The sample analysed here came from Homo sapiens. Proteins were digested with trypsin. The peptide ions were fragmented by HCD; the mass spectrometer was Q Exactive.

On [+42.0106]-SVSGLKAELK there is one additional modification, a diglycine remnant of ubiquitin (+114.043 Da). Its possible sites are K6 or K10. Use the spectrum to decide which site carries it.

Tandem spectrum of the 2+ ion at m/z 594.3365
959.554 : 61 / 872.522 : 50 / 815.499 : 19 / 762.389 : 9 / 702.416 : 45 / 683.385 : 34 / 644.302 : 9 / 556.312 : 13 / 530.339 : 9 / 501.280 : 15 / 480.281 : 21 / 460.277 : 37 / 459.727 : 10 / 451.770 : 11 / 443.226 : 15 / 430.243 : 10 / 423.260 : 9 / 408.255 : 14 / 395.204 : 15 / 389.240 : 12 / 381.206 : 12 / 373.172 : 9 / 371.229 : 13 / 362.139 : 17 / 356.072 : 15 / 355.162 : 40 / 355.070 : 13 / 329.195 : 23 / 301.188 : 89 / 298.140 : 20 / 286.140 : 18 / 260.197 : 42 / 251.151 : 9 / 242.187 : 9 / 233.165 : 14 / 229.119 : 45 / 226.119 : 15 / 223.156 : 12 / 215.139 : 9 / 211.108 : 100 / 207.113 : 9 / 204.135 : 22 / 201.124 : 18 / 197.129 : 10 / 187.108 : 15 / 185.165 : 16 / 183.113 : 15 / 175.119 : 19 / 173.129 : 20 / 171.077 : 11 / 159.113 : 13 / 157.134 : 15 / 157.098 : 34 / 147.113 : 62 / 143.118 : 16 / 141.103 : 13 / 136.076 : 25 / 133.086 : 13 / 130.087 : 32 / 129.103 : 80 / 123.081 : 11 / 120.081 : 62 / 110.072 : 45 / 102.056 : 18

K6, not K10, is consistent with y1 at 147.113, y2 at 260.197 and y4 at 460.277. The modified site is K6, giving [+42.0106]-SVSGLK[+114.0429]AELK.

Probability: 0.99
Assigned peaks: {"a1": 102.056, "y1-H2O": 129.103, "y1-NH3": 130.087, "y1": 147.113, "VS-CO internal": 159.113, "VS internal": 187.108, "a2": 201.124, "b2-H2O": 211.108, "b2": 229.119, "y2-H2O": 242.187, "y2": 260.197, "b3-H2O": 298.140, "b4-H2O": 355.162, "y3-H2O": 371.229, "b4": 373.172, "y3": 389.240, "y6 2+": 408.255, "K[+114.0429]AE internal": 443.226, "y4": 460.277, "y8 2+": 480.281, "LK[+114.0429]AE internal": 556.312, "y5": 702.416, "y6": 815.499, "y7": 872.522, "y8": 959.554}